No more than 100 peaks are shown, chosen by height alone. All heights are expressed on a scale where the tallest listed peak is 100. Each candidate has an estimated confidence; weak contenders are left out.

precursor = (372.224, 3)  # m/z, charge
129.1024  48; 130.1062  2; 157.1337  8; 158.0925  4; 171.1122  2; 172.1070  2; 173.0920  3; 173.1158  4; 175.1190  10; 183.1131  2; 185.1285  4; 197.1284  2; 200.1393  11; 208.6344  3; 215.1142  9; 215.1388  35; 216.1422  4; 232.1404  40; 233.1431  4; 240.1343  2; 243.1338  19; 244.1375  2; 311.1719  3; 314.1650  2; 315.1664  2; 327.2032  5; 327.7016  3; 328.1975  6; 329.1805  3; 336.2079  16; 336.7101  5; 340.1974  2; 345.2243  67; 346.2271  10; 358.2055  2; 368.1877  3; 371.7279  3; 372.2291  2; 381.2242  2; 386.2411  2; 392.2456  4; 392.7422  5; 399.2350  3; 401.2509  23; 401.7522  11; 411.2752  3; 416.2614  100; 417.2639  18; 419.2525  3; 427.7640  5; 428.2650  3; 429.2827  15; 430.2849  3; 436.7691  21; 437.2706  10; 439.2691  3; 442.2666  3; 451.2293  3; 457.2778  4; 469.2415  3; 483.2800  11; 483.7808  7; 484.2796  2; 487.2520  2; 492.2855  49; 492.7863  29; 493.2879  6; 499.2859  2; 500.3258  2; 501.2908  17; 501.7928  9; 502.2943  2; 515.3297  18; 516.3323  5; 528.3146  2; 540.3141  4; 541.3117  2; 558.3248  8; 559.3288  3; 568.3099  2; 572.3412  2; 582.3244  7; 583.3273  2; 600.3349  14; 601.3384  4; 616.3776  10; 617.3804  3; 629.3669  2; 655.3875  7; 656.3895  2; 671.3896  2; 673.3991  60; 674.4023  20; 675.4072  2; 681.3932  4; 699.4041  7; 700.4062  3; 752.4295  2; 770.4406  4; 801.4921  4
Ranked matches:
1. LEAKGTVALGR (0.99)
Matched intensity: 79%; Precursor neutral mass: 1113.650 Da
Peak annotations: 416.2614: y4 | 345.2243: y3 | 673.3991: y7 | 492.2855: y10-H2O^2 | 232.1404: y2 | 215.1388: a2 | 492.7863: y10-H2O^2 iso1 | 401.2509: y8^2 | 436.7691: y9^2 | 674.4023: y7 iso1 | 243.1338: b2 | 417.2639: y4 iso1 | 515.3297: y5 | 501.2908: y10^2 | 600.3349: b6 | 200.1393: int(AK) | 401.7522: y8^2 iso1 | 175.1190: y1 | 437.2706: y9^2 iso1 | 346.2271: y3 iso1 | 616.3776: y6 | 501.7928: y10^2 iso1 | 215.1142: y2-NH3 | 157.1337: int(AL-CO) | 582.3244: b6-H2O | 699.4041: b7 | 655.3875: y7-H2O | 328.1975: y3-NH3 | 493.2879: y10-H2O^2 iso2 | 427.7640: y9-H2O^2 | 516.3323: y5 iso1 | 392.2456: y8-H2O^2 | 185.1285: int(AL) | 158.0925: y1-NH3 | 216.1422: a2 iso1 | 601.3384: b6 iso1 | 681.3932: b7-H2O | 801.4921: y8 | 233.1431: y2 iso1 | 173.1158: y3^2 | 770.4406: b8 | 208.6344: y4^2 | 700.4062: b7 iso1 | 399.2350: y4-NH3 | 617.3804: y6 iso1 | 428.2650: y9-H2O^2 iso1 | 311.1719: int(EAK-H2O) | 329.1805: int(EAK) | 442.2666: b4 | 675.4072: y7 iso2 | 244.1375: b2 iso1 | 656.3895: y7-H2O iso1 | 583.3273: b6-H2O iso1 | 358.2055: int(AKGT) | 572.3412: a6 | 171.1122: int(VA) | 502.2943: y10^2 iso2 | 499.2859: b5 | 386.2411: int(KGTV) | 752.4295: b8-H2O

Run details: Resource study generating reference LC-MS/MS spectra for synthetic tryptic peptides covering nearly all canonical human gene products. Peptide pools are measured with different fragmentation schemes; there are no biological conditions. Sample conditions: run type: standard. Which fragmentation method? HCD. The sample consists of synthetic peptides.